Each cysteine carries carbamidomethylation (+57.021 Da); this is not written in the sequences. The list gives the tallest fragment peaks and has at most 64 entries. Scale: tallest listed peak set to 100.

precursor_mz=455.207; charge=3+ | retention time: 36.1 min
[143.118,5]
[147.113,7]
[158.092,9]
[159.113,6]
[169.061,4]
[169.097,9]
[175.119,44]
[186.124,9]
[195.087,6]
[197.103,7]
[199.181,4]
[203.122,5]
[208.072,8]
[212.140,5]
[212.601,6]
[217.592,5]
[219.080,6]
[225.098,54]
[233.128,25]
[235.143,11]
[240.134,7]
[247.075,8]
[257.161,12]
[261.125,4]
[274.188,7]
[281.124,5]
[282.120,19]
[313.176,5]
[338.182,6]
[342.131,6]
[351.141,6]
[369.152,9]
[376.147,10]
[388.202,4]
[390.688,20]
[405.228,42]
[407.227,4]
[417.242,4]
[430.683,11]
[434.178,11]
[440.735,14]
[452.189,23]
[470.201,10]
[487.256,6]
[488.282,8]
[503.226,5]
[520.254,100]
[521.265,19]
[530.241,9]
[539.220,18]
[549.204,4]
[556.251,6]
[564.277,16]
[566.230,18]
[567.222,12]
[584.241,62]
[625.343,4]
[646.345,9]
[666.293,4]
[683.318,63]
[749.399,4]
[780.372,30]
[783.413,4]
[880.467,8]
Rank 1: SHGSTNPYN[+0.9840]MVR (prob. 0.99)
PTMs: deamidation on N9 | Calculated mass: 1362.5986 Da | Explained intensity: 70% | Bonds covered: 10 of 11 | Species: Cupriavidus metallidurans | Precursor neutral mass: 1362.599 Da | Residues whose order the peaks leave open: S1-H2
Annotation: 158.092: y1-NH3; 175.119: y1; 195.087: HG internal; 197.103: a2; 219.080: N[+0.9840]M-CO internal; 225.098: b2; 233.128: PY-CO internal; 247.075: N[+0.9840]M internal; 257.161: y2-NH3; 261.125: PY internal; 274.188: y2; 282.120: b3; 351.141: b4-H2O; 369.152: b4; 376.147: PYN[+0.9840] internal; 388.202: y3-NH3; 390.688: y6 2+; 405.228: y3; 452.189: b5-H2O; 470.201: b5; 503.226: y4-NH3; 520.254: y4; 556.251: a6; 566.230: b6-H2O; 567.222: b6-NH3; 584.241: b6; 666.293: y5-NH3; 683.318: y5; 780.372: y6

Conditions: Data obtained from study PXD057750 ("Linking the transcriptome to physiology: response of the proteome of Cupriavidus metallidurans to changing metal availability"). Sample organism: Cupriavidus metallidurans CH34. Conditions of this sample: medium: Tris-buffered mineral salt medium with sodium gluconate. Proteolytic enzyme: trypsin. For these measurements the instrument was Orbitrap Exploris 480 and fragmentation was done by HCD.